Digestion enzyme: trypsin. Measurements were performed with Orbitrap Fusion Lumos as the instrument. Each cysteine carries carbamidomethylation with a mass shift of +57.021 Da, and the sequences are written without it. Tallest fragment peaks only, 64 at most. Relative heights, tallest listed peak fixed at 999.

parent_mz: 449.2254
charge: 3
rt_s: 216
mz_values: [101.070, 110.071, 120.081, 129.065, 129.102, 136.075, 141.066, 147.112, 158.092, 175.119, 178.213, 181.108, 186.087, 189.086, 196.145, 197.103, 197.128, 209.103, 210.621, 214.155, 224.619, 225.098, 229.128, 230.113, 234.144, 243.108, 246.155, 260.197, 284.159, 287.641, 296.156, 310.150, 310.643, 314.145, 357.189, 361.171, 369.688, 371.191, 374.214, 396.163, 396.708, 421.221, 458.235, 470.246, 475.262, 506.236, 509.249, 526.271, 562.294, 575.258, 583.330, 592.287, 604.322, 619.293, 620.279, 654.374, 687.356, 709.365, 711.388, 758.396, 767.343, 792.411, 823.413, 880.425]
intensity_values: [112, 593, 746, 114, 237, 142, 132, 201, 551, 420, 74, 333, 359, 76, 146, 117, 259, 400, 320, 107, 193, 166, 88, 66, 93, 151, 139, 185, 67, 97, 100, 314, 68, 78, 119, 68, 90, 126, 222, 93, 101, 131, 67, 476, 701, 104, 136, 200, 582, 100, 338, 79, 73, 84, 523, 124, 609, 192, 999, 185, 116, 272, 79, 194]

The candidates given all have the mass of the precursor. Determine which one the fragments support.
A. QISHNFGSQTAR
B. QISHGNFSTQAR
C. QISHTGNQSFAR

The answer is B.

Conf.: 0.99
What each peak is:
- 101.070: a1
- 110.071: imm H
- 120.081: imm F
- 158.092: y1-17
- 175.119: y1
- 189.086: int. ST
- 197.103: int. SH-28
- 214.155: a2
- 224.619: b4-18^2
- 225.098: int. SH
- 229.128: y2-17
- 230.113: int. TQ
- 246.155: y2
- 310.150: b6-18^2
- 310.643: b6-17^2
- 357.189: y3-17
- 374.214: y3
- 396.163: int. SHGN
- 458.235: y4-17
- 475.262: y4
- 506.236: b5-17
- 509.249: y9^2
- 562.294: y5
- 619.293: b6-18
- 620.279: b6-17
- 709.365: y6
- 767.343: b7-17
- 823.413: y7
- 880.425: y8